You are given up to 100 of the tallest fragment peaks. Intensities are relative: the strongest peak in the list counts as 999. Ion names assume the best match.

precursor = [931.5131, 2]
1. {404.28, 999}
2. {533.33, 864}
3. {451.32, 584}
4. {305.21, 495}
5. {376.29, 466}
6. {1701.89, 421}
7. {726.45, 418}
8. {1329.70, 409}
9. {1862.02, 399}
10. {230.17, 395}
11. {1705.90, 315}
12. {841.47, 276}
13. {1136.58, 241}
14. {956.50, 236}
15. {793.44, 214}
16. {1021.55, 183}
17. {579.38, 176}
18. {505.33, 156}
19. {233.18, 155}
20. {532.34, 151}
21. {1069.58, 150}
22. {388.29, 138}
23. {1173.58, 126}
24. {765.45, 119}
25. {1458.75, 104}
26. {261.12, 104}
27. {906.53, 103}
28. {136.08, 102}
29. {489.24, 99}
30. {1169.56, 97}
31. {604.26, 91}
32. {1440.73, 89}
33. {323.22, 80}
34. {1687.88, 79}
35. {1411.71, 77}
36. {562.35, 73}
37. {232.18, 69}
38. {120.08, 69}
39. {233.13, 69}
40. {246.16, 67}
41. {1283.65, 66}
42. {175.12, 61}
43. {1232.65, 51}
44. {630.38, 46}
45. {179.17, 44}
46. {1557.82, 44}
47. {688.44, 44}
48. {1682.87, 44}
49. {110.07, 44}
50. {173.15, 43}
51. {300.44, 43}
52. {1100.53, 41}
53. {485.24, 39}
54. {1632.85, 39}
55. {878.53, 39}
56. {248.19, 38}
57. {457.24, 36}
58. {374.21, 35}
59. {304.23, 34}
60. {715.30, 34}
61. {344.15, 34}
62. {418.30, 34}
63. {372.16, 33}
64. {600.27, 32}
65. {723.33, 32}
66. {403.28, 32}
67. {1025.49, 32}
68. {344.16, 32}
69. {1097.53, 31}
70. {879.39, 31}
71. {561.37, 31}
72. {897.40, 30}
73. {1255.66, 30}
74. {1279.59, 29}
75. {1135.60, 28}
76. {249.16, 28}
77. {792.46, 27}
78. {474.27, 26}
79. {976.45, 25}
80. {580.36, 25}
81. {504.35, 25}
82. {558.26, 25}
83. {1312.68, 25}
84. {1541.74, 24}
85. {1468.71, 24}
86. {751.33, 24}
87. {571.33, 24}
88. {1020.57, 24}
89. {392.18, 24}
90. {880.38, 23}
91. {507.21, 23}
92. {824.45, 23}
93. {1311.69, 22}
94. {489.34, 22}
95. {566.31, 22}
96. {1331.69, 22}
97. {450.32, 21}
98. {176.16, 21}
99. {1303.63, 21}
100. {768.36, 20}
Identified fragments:
451.32	y1
579.38	y2
726.45	y3
841.47	y4
956.50	y5
1069.58	y6
1232.65	y7
1329.70	y8
1458.75	y9
404.28	b1
533.33	b2
630.38	b3
793.44	b4
906.53	b5
1021.55	b6
1136.58	b7
1283.65	b8
1411.71	b9
561.37	y2-H2O
562.35	y2-NH3
824.45	y4-NH3
1311.69	y8-H2O
1312.68	y8-NH3
1440.73	y9-H2O
376.29	a1
505.33	a2
765.45	a4
878.53	a5
1255.66	a8
1862.02	p
233.13	internal-PY-CO
261.12	internal-PY
344.15	internal-LDD
374.21	internal-PYL
392.18	internal-YLD
489.24	internal-PYLD
507.21	internal-YLDD
604.26	internal-PYLDD
751.33	internal-PYLDDF
120.08	imm(F)
136.08	imm(Y)
305.21	intact tag
Top hit: (+304.21)-VQ(+0.98)PYLDDFQK(+304.21)
Reliability: 99%
Modified residues: a TMTpro tag on the N-terminus, deamidation on Q2 and a TMTpro tag on K10
Elemental formula: C74[13C]14H134N14[15N]4O25
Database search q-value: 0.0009
From protein: Apolipoprotein A-I (APOA1, P02647)
Organism: Homo sapiens
Order not fixed by the main ion series: none

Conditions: Species of origin: Homo sapiens. enzyme=trypsin. Data were collected on Q Exactive HF-X. The peak lists were processed by MaxQuant, which moves fragments of known charge to their 1+ m/z.